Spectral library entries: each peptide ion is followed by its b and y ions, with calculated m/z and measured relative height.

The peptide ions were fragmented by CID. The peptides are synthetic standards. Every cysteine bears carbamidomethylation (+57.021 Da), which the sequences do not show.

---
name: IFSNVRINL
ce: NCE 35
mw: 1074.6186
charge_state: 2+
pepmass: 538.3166
msms:
  962.542: 6  # y8
  944.531: 3  # b8
  830.488: 13  # b7
  815.473: 100  # y7
  728.441: 9  # y6
  717.404: 8  # b6
  614.398: 7  # y5
  561.303: 8  # b5
  515.330: 37  # y4
  481.775: 7  # y8++
  472.769: 36  # b8++
  462.235: 3  # b4
  408.240: 2  # y7++
  359.229: 5  # y3
  348.192: 5  # b3
  261.160: 28  # b2
  246.145: 5  # y2

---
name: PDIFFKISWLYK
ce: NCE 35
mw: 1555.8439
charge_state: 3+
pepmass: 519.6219
msms:
  1084.619: 3  # y8
  937.551: 2  # y7
  809.456: 45  # y6
  748.403: 17  # b6
  730.403: 100  # y11++
  705.876: 7  # b11++
  696.372: 59  # y5
  672.889: 100  # y10++
  624.345: 5  # b10++
  620.308: 24  # b5
  616.347: 52  # y9++
  609.340: 17  # y4
  567.803: 5  # b9++
  542.813: 16  # y8++
  474.763: 22  # b8++
  473.239: 24  # b4
  469.279: 22  # y7++
  431.247: 14  # b7++
  423.260: 19  # y3
  405.231: 22  # y6++
  374.705: 2  # b6++
  348.689: 3  # y5++
  326.171: 19  # b3
  310.176: 10  # y2
  213.087: 26  # b2
  212.134: 3  # y3++
  147.113: 2  # y1

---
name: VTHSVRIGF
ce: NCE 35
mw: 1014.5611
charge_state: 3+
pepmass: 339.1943
msms:
  678.393: 4  # y6
  492.293: 6  # y4
  458.754: 100  # y8++
  425.748: 23  # b8++
  408.230: 6  # y7++
  397.238: 3  # b7++
  223.108: 3  # y2
  166.086: 7  # y1

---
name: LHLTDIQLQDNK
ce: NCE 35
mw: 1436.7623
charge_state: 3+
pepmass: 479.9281
msms:
  934.536: 3  # b8
  821.452: 27  # b7
  745.384: 22  # y6
  693.393: 36  # b6
  662.846: 5  # y11++
  646.336: 11  # b11++
  617.325: 89  # y5
  594.317: 1  # y10++
  589.314: 8  # b10++
  580.309: 29  # b5
  531.801: 28  # b9++
  504.241: 65  # y4
  487.251: 9  # y8++
  467.771: 100  # b8++
  429.738: 8  # y7++
  411.229: 99  # b7++
  376.183: 26  # y3
  373.196: 28  # y6++
  364.234: 17  # b3
  347.200: 23  # b6++
  309.166: 23  # y5++
  290.658: 1  # b5++
  261.156: 8  # y2
  252.624: 4  # y4++
  251.150: 2  # b2

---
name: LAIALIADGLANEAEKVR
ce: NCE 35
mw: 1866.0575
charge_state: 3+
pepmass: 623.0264
msms:
  877.494: 13  # y17++
  841.975: 100  # y16++
  785.433: 61  # y15++
  781.482: 2  # b8
  749.915: 52  # y14++
  693.373: 52  # y13++
  666.455: 4  # b7
  636.831: 32  # y12++
  601.312: 18  # y11++
  595.418: 9  # b6
  543.799: 8  # y10++
  515.288: 1  # y9++
  482.334: 10  # b5
  458.746: 2  # y8++
  423.227: 1  # y7++
  369.250: 8  # b4
  298.213: 6  # b3
  185.128: 2  # b2

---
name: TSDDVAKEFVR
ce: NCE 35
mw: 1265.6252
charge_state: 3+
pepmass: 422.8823
msms:
  678.393: 3  # y5
  589.246: 6  # b6
  583.296: 73  # y10++
  550.298: 9  # y4
  539.780: 100  # y9++
  482.267: 14  # y8++
  375.219: 12  # y6++
  339.700: 8  # y5++
  274.187: 3  # y2
  189.087: 15  # b2
  175.119: 5  # y1

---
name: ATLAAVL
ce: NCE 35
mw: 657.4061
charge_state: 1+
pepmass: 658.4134
msms:
  587.376: 54  # y6
  527.319: 100  # b6
  486.329: 1  # y5
  428.250: 19  # b5
  373.245: 4  # y4
  357.213: 4  # b4

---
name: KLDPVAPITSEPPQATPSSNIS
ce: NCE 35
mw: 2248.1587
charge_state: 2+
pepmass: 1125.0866
msms:
  1892.960: 4  # y19
  1696.839: 10  # y17
  1645.880: 48  # b16
  1625.802: 27  # y16
  1544.832: 19  # b15
  1473.795: 8  # b14
  1415.665: 9  # y14
  1314.617: 6  # y13
  1248.683: 5  # b12
  1227.585: 5  # y12
  1151.631: 78  # b11
  1098.543: 100  # y11
  1072.565: 66  # b21++
  1022.588: 13  # b10
  1016.023: 11  # b20++
  1001.490: 6  # y10
  959.002: 2  # b19++
  935.556: 9  # b9
  834.508: 14  # b8
  823.443: 3  # b16++
  776.378: 2  # y8
  705.341: 13  # y7
  624.845: 8  # b12++
  624.372: 28  # b6
  604.294: 33  # y6
  553.334: 9  # b5
  454.266: 1  # b4
  357.213: 3  # b3

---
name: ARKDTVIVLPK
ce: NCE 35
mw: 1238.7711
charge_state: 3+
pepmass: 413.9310
msms:
  884.545: 2  # y8
  883.536: 3  # b8
  784.468: 5  # b7
  769.518: 3  # y7
  671.383: 21  # b6
  668.471: 7  # y6
  584.874: 4  # y10++
  572.315: 11  # b5
  569.402: 100  # y5
  547.340: 13  # b10++
  506.824: 3  # y9++
  498.814: 31  # b9++
  471.267: 23  # b4
  456.318: 76  # y4
  442.776: 15  # y8++
  392.737: 27  # b7++
  385.263: 13  # y7++
  357.250: 35  # y3
  356.240: 12  # b3
  336.195: 30  # b6++
  334.739: 3  # y6++
  286.661: 6  # b5++
  285.205: 22  # y5++
  244.166: 39  # y2
  236.137: 10  # b4++
  228.146: 5  # b2
  147.113: 6  # y1

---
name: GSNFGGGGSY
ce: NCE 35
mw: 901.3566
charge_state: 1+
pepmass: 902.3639
msms:
  845.342: 2  # y9
  758.310: 59  # y8
  721.290: 100  # b9
  644.267: 93  # y7
  634.258: 37  # b8
  577.237: 26  # b7
  520.215: 19  # b6
  497.199: 83  # y6
  463.194: 13  # b5
  440.178: 22  # y5
  406.172: 6  # b4
  383.156: 4  # y4
  269.113: 2  # y2

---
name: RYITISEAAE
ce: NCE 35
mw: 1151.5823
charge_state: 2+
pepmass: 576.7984
msms:
  1005.536: 41  # b9
  934.499: 37  # b8
  863.462: 19  # b7
  734.420: 7  # b6
  720.341: 6  # y7
  647.388: 31  # b5
  619.293: 3  # y6
  534.303: 3  # b4
  506.209: 22  # y5
  503.272: 100  # b9++
  467.753: 59  # b8++
  433.256: 9  # b3
  432.235: 6  # b7++
  419.177: 3  # y4
  290.135: 7  # y3
  219.098: 9  # y2

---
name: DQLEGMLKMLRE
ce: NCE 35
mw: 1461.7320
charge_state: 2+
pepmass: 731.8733
msms:
  1315.686: 4  # b11
  1219.654: 6  # y10
  1159.585: 3  # b10
  1106.570: 13  # y9
  1046.501: 1  # b9
  977.527: 22  # y8
  920.506: 7  # y7
  915.460: 3  # b8
  789.465: 29  # y6
  787.365: 3  # b7
  676.381: 25  # y5
  674.281: 30  # b6
  658.347: 100  # b11++
  610.331: 13  # y10++
  580.296: 4  # b10++
  553.788: 6  # y9++
  548.286: 13  # y4
  543.241: 12  # b5
  523.754: 3  # b9++
  489.267: 20  # y8++
  486.219: 17  # b4
  460.756: 3  # y7++
  458.234: 3  # b8++
  417.246: 4  # y3
  395.236: 1  # y6++
  357.177: 6  # b3
  304.162: 3  # y2
  244.093: 7  # b2

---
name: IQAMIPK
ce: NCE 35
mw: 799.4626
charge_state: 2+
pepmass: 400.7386
msms:
  687.386: 16  # y6
  559.327: 100  # y5
  557.312: 6  # b5
  488.290: 6  # y4
  444.228: 3  # b4
  357.250: 3  # y3
  344.197: 5  # y6++
  313.187: 4  # b3
  244.166: 13  # y2
  242.150: 32  # b2

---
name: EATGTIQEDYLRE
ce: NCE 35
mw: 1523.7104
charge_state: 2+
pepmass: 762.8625
msms:
  1324.638: 4  # y11
  1223.590: 13  # y10
  1221.563: 8  # b11
  1166.569: 9  # y9
  1108.479: 5  # b10
  1065.521: 36  # y8
  952.437: 100  # y7
  945.416: 8  # b9
  830.389: 5  # b8
  824.378: 58  # y6
  701.346: 7  # b7
  698.341: 7  # y12++
  695.336: 38  # y5
  689.336: 36  # b12++
  662.823: 73  # y11++
  612.299: 5  # y10++
  583.788: 2  # y9++
  580.309: 31  # y4
  573.288: 6  # b6
  533.264: 2  # y8++
  476.722: 1  # y7++
  460.204: 3  # b5
  417.246: 16  # y3
  304.162: 22  # y2
  302.135: 2  # b3